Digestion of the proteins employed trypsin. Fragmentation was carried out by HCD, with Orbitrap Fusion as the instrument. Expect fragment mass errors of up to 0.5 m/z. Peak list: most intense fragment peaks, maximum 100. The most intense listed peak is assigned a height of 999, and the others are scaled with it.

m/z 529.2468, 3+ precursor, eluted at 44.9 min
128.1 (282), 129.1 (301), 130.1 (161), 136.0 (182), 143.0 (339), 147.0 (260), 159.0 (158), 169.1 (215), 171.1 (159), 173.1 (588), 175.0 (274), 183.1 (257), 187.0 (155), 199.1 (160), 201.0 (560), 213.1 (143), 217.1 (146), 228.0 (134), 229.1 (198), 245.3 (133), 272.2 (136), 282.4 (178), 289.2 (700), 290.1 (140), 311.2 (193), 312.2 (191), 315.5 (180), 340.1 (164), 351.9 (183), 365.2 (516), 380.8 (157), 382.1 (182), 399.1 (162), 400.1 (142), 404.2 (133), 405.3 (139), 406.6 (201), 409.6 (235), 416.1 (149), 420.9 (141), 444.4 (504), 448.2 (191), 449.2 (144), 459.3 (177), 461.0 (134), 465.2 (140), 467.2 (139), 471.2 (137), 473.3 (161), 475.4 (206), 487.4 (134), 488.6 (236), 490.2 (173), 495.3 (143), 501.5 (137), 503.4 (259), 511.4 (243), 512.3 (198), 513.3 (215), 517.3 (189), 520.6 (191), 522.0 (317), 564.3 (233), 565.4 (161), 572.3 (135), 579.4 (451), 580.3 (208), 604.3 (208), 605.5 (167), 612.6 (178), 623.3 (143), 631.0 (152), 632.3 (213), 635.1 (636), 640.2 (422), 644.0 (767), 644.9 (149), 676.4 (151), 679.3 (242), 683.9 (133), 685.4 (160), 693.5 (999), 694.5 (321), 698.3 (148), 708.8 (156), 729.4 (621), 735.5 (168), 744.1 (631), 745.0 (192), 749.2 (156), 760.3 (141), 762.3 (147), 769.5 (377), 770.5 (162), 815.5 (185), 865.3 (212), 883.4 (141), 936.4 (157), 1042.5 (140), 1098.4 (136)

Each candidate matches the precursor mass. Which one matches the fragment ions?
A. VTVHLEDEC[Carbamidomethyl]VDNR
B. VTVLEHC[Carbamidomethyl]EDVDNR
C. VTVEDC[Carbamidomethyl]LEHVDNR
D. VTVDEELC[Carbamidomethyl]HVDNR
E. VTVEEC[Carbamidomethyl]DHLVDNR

Which one? C, VTVEDC[Carbamidomethyl]LEHVDNR. Match counts for b and y ions: 10 for A, 10 for B, 13 for C, 11 for D and 9 for E.

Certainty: high, 99%
Peak identities: 173.1 is a2; 175.0 is y1; 183.1 is b2-H2O; 201.0 is b2; 272.2 is a3 or y2-NH3; 289.2 is y2; 404.2 is y3; 503.4 is y4; 522.0 is y8 2+; 579.4 is y9 2+; 640.2 is y5; 644.0 is y10 2+; 693.5 is y11 2+; 744.1 is y12 2+; 769.5 is y6; 770.5 is y6 isotope; 1042.5 is y8